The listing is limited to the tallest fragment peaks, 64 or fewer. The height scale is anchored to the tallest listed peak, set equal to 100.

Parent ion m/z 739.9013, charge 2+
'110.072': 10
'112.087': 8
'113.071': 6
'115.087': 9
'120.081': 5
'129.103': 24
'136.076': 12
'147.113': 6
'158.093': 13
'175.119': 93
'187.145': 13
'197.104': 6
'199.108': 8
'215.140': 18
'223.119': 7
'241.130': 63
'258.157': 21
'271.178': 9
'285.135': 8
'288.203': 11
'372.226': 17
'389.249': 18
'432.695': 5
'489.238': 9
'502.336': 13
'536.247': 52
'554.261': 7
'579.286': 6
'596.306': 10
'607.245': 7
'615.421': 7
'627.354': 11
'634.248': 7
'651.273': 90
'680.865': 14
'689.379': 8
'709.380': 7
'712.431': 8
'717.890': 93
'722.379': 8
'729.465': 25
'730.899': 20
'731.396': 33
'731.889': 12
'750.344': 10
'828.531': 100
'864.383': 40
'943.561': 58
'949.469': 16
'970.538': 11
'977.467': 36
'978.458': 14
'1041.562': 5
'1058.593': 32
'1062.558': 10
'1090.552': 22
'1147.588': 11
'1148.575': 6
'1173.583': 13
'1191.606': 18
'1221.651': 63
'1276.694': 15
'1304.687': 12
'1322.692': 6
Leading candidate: TRYDDVNLITIR, confident
Modified residues: none | Molecular formula: C64H107N19O21 | Calculated monoisotopic mass: 1477.7889 Da | Precursor error: -0.6 ppm | Explained intensity: 78% | Bonds covered: 11 of 11 | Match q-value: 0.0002
Labelled peaks:
R-NH3 immonium	112.087
Y immonium	136.076
y1-NH3	158.093
y1	175.119
IT-CO internal	187.145
IT internal	215.140
b2-NH3	241.130
b2	258.157
y2-NH3	271.178
y2	288.203
y3-NH3	372.226
y3	389.249
b7 2+	432.695
b8 2+	489.238
y4	502.336
b4	536.247
b10 2+	596.306
y5	615.421
b5-NH3	634.248
b5	651.273
y11-NH3 2+	680.865
y11 2+	689.379
y6-NH3	712.431
y6	729.465
parent-H2O 2+	730.899
parent-NH3 2+	731.396
b6	750.344
y7	828.531
b7	864.383
y8	943.561
a8	949.469
b8	977.467
y9-NH3	1041.562
y9	1058.593
a9	1062.558
b9	1090.552
b10-H2O	1173.583
b10	1191.606
y10	1221.651
a11	1276.694
b11	1304.687

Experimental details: The proteins had been digested by trypsin. Tandem mass spectra were obtained by HCD.